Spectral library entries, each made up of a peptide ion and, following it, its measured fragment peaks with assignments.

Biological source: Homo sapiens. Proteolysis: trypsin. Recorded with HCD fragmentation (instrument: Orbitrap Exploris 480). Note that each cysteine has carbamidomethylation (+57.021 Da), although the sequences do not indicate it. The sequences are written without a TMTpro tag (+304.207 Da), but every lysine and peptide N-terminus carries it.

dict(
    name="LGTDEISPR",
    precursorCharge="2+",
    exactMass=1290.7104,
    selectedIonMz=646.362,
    data=[(112.087, 52, "imm(R-NH3)"), (115.087, 33), (116.071, 57), (140.082, 63), (155.081, 36), (158.092, 66, "y1-NH3"), (169.133, 40), (175.119, 156, "y1"), (212.139, 45), (230.170, 135), (245.077, 30, "int(DE)"), (255.145, 326, "y2-NH3"), (272.172, 216, "y2"), (305.214, 93, "tag ion"), (324.166, 30), (342.177, 125, "y3-NH3"), (359.204, 88, "y3"), (371.706, 22), (390.303, 80, "a1"), (403.146, 45, "int(GTDE)"), (418.298, 116, "b1"), (472.288, 294, "y4"), (475.320, 33, "b2"), (491.279, 94), (516.230, 23), (536.276, 23), (576.368, 34, "b3"), (583.320, 41, "y5-H2O"), (601.330, 567, "y5"), (627.342, 62), (651.360, 38), (691.395, 197, "b4"), (699.328, 24, "y6-NH3"), (716.357, 36, "y6"), (750.410, 22), (792.442, 42, "a5"), (817.405, 22, "y7"), (819.433, 25), (820.437, 263, "b5"), (874.426, 137, "y8"), (898.498, 33), (905.527, 28, "a6"), (933.522, 55, "b6"), (987.511, 47), (1002.544, 28, "b7-H2O"), (1020.555, 38, "b7"), (1044.532, 45), (1062.555, 92), (1092.570, 37), (1106.590, 31), (1107.591, 39), (1116.573, 42), (1117.573, 92), (1118.576, 127), (1119.578, 217), (1134.592, 372), (1135.596, 544), (1136.600, 1000), (1145.594, 22), (1146.597, 22), (1163.589, 28), (1164.593, 36), (1165.598, 60), (1301.713, 33)]
)
Confidence in the match: 0.99

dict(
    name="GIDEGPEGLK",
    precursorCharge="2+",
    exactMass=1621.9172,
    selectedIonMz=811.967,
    data=[(110.071, 109), (115.087, 88), (136.062, 92), (152.057, 121), (159.092, 579), (171.076, 109), (173.149, 122), (226.119, 242), (227.103, 74, "int(PE)"), (230.170, 996), (240.098, 94), (258.108, 101), (284.124, 142, "int(EGP)"), (305.215, 403, "tag ion"), (340.162, 232), (362.236, 555, "b1"), (388.288, 181), (406.262, 107), (435.760, 111), (447.325, 217, "a2"), (451.320, 896, "y1"), (453.247, 105), (475.320, 262, "b2"), (484.286, 323), (493.294, 211), (532.813, 189), (564.404, 161, "y2"), (581.339, 164), (588.378, 123), (590.347, 1000, "b3"), (621.426, 545, "y3"), (647.370, 84), (691.395, 277, "a4"), (719.390, 490, "b4"), (748.417, 137, "a5"), (776.411, 593, "b5"), (847.521, 416, "y5"), (853.451, 182), (870.512, 201), (904.542, 534, "y6"), (905.454, 111), (967.565, 376), (974.513, 132, "a7"), (1002.507, 299, "b7"), (1015.576, 131, "y7-H2O"), (1033.585, 290, "y7"), (1034.497, 79), (1059.528, 357, "b8"), (1064.618, 169), (1091.520, 72), (1122.591, 223), (1144.618, 102, "a9"), (1148.616, 159, "y8"), (1161.675, 104), (1172.612, 224, "b9"), (1174.554, 122), (1266.646, 113), (1318.717, 117), (1393.761, 164), (1448.788, 104), (1449.794, 131), (1465.799, 393), (1466.802, 635), (1467.807, 753)]
)
Confidence in the match: 0.99